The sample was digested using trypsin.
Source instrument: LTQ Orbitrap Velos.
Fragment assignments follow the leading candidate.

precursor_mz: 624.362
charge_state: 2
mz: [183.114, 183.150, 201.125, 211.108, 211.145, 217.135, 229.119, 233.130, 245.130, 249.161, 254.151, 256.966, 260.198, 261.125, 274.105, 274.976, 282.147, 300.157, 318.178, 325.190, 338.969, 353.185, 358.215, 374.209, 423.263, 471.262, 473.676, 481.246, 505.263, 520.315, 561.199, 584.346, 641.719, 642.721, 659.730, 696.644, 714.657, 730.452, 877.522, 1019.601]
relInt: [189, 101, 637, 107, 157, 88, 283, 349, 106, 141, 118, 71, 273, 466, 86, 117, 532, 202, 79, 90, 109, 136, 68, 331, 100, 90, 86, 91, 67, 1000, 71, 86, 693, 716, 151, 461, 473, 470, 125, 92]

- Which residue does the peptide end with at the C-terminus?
  K, lysine.

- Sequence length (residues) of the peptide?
  11 residues long.

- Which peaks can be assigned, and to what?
  260.198: y2 +LK
423.263: y3 +Y
520.315: y4 +P
730.452: y6 +PL
877.522: y7 +F
1019.601: y9 +AA
229.119: b2 +EV
300.157: b3 +A
211.108: b2-H2O
282.147: b3-H2O
353.185: b4-H2O
201.125: a2
183.150: int PL-CO
211.145: int PL
217.135: int FP-CO
233.130: int PY-CO
245.130: int FP
261.125: int PY
358.215: int FPL
374.209: int LPY
471.262: int PLPY
584.346: int PLPYL

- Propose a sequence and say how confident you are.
  EVAAFPLPYLK (confident)

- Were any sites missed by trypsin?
  No missed sites.